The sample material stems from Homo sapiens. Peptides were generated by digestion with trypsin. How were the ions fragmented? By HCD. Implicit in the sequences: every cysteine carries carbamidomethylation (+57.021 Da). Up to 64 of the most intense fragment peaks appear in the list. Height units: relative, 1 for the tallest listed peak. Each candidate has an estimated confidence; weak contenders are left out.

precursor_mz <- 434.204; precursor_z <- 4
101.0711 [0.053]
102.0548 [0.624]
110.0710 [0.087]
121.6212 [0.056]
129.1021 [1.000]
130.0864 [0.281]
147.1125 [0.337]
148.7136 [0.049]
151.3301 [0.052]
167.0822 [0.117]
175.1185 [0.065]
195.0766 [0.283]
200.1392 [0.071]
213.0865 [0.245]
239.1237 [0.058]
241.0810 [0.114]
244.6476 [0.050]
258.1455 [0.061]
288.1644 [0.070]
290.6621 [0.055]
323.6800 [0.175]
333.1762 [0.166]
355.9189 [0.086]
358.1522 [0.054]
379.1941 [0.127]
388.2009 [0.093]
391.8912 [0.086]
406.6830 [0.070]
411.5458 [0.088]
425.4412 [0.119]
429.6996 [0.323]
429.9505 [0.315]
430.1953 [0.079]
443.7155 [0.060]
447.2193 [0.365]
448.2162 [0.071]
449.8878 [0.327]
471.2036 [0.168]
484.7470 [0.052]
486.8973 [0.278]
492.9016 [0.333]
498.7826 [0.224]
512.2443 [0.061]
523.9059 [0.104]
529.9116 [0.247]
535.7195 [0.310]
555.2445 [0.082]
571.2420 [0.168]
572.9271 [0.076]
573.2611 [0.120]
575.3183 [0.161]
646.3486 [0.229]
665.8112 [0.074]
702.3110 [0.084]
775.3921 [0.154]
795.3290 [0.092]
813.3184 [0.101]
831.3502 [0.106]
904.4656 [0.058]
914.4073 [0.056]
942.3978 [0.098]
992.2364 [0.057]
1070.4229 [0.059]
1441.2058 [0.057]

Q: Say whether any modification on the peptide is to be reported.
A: The answer is no.

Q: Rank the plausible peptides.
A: QEEDRATEEAKNGEK
Estimated confidence: secure, 99%

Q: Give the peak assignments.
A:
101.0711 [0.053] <a_1>
102.0548 [0.624] <imm E>
110.0710 [0.087] <?>
121.6212 [0.056] <?>
129.1021 [1.000] <y_1-18>
130.0864 [0.281] <y_1-17>
147.1125 [0.337] <y_1>
148.7136 [0.049] <?>
151.3301 [0.052] <?>
167.0822 [0.117] <?>
175.1185 [0.065] <?>
195.0766 [0.283] <?>
200.1392 [0.071] <internal AK>
213.0865 [0.245] <?>
239.1237 [0.058] <?>
241.0810 [0.114] <b_2-17>
244.6476 [0.050] <?>
258.1455 [0.061] <y_2-18>
288.1644 [0.070] <y_5^2>
290.6621 [0.055] <?>
323.6800 [0.175] <y_6^2>
333.1762 [0.166] <y_3>
355.9189 [0.086] <?>
358.1522 [0.054] <?>
379.1941 [0.127] <y_7-18^2>
388.2009 [0.093] <y_7^2>
391.8912 [0.086] <?>
406.6830 [0.070] <b_7-18^2>
411.5458 [0.088] <y_11^3>
425.4412 [0.119] <?>
429.6996 [0.323] <precursor-18^4>
429.9505 [0.315] <precursor-17^4>
430.1953 [0.079] <y_4-17>
443.7155 [0.060] <y_8-18^2>
447.2193 [0.365] <y_4>
448.2162 [0.071] <?>
449.8878 [0.327] <y_12^3>
471.2036 [0.168] <b_8-18^2>
484.7470 [0.052] <?>
486.8973 [0.278] <?>
492.9016 [0.333] <y_13^3>
498.7826 [0.224] <?>
512.2443 [0.061] <?>
523.9059 [0.104] <?>
529.9116 [0.247] <?>
535.7195 [0.310] <b_9-18^2>
555.2445 [0.082] <?>
571.2420 [0.168] <b_10-18^2>
572.9271 [0.076] <?>
573.2611 [0.120] <?>
575.3183 [0.161] <y_5>
646.3486 [0.229] <y_6>
665.8112 [0.074] <y_12-17^2>
702.3110 [0.084] <?>
775.3921 [0.154] <y_7>
795.3290 [0.092] <?>
813.3184 [0.101] <?>
831.3502 [0.106] <?>
904.4656 [0.058] <?>
914.4073 [0.056] <?>
942.3978 [0.098] <?>
992.2364 [0.057] <?>
1070.4229 [0.059] <?>
1441.2058 [0.057] <?>

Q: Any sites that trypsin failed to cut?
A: 2 (after R5 and K11).

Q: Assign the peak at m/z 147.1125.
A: For m/z 147.1125, the assignment is y_1: the last residue (K), charge 1+.